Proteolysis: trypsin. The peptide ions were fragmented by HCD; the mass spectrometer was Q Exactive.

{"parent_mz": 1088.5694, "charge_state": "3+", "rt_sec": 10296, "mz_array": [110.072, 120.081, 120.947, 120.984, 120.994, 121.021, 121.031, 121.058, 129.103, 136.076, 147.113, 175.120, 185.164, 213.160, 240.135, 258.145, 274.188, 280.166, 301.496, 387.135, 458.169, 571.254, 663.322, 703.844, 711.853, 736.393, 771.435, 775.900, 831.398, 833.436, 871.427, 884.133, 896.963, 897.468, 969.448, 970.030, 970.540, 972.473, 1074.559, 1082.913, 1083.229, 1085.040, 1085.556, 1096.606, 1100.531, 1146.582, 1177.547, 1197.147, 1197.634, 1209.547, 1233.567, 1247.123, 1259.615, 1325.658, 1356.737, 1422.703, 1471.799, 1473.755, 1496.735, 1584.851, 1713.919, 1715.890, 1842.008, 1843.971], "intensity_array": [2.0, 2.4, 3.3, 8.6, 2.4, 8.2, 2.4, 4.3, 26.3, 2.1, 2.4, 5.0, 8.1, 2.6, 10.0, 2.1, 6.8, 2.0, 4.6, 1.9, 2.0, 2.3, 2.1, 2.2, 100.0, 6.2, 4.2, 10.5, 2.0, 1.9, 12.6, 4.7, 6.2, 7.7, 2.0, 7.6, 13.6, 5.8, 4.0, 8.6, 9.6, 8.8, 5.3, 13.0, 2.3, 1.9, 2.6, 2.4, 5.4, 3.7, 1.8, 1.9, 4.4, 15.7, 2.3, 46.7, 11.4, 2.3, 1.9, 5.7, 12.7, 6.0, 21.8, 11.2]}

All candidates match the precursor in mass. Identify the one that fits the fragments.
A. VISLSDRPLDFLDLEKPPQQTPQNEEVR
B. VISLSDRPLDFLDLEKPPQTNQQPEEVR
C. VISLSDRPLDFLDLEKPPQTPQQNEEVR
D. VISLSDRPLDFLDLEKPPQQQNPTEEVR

A.

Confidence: firm, 99%
Annotation:
175.120: y1
274.188: y2
871.427: y7
972.473: y8
1100.531: y9
1325.658: y11
663.322: y11(2+)
1422.703: y12
711.853: y12(2+)
775.900: y13(2+)
896.963: y15(2+)
1247.123: y21(2+)
213.160: b2
771.435: b7
1096.606: b10
1356.737: b12
1471.799: b13
736.393: b13(2+)
1584.851: b14
1713.919: b15
1842.008: b16
970.030: b17(2+)
1197.147: b21(2+)
1473.755: y25-18(2+)
185.164: a2
1082.913: precursor-17(3+)
240.135: int. EK-18
258.145: int. EK
120.081: imm. F
897.468: y15(2+) 13C
970.540: b17(2+) 13C